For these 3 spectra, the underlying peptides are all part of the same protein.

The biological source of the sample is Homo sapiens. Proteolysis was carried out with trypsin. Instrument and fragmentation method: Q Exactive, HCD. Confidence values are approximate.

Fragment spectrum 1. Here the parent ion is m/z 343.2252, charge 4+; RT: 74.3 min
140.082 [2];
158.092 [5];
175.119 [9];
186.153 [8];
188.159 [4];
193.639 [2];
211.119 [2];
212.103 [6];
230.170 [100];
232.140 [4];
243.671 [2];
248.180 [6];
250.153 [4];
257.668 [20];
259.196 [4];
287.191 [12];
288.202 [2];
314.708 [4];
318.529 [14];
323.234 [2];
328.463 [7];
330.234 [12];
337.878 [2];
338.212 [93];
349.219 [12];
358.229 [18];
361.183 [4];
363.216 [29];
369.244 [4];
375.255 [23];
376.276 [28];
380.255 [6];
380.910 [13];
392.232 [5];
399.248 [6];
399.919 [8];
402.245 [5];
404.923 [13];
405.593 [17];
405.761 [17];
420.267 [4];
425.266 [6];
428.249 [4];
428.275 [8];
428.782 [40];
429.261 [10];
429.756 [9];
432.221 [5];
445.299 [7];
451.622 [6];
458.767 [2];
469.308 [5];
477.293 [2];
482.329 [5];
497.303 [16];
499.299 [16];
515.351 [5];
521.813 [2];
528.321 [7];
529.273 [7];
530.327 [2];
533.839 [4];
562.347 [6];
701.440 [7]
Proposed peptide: [+229.1629]-GARPNIRK[+229.1629] 99%
Marked peaks: y1 376.276; y3++ 323.234; y4++ 380.255; y5++ 428.782; b1 287.191; b2 358.229; b3++ 257.668; b5++ 363.216; y2-NH3 515.351; y5-NH3++ 420.267; y7-NH3++ 533.839; b3-NH3 497.303; a1 259.196; a2 330.234; intact tag 230.170

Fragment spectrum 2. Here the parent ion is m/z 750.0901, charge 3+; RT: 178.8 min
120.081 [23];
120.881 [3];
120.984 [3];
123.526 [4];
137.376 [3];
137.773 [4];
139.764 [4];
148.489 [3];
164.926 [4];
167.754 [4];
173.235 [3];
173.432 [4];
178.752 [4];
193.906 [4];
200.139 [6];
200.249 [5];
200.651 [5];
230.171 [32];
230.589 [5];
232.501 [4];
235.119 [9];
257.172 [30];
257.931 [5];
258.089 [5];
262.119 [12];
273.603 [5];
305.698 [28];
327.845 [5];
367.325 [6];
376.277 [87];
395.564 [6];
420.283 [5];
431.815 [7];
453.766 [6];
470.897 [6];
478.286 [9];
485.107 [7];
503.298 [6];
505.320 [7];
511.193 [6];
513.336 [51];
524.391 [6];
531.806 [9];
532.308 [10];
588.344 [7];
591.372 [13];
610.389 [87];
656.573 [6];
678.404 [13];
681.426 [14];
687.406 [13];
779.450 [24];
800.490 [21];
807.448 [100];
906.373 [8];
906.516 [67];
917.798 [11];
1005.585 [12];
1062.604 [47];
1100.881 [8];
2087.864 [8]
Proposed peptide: [+229.1629]-TFLSEVVGMFNIAPHK[+229.1629] 99%
Marked peaks: y1 376.277; y2 513.336; y2++ 257.172; y3 610.389; y3++ 305.698; y4 681.426; b2 478.286; b3 591.372; b4 678.404; b5 807.448; b6 906.516; b7 1005.585; b8 1062.604; a5 779.450; internal PH 235.119; internal FN 262.119; imm. F 120.081; intact tag 230.171

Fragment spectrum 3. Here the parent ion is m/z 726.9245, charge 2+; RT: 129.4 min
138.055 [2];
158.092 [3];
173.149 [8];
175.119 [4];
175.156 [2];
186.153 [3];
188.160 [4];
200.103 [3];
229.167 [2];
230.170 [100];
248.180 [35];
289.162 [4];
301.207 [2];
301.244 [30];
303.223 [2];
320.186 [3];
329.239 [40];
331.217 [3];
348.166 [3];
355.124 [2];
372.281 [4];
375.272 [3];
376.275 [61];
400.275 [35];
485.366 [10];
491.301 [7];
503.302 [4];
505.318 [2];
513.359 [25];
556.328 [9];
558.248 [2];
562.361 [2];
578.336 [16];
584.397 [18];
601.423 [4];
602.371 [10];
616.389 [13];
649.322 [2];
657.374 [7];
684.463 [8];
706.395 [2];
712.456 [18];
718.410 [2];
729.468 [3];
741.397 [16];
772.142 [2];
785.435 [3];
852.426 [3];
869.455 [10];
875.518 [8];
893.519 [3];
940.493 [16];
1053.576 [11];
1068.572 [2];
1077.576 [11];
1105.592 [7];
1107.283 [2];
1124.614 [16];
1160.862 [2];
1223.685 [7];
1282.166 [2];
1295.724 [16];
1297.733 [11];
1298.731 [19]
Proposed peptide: [+229.1629]-VALAQYSDK[+229.1629] 99%
Marked peaks: y1 376.275; y2 491.301; y3 578.336; y4 741.397; y5 869.455; y6 940.493; y7 1053.576; y8 1124.614; b1 329.239; b2 400.275; b3 513.359; b4 584.397; b5 712.456; b6 875.518; b8 1077.576; y5-NH3 852.426; a1 301.244; a2 372.281; a3 485.366; a5 684.463; parent-NH3++ 718.410; internal AQ 200.103; intact tag 230.170

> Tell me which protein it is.
Collagen alpha-6(VI) chain (COL6A6, A6NMZ7).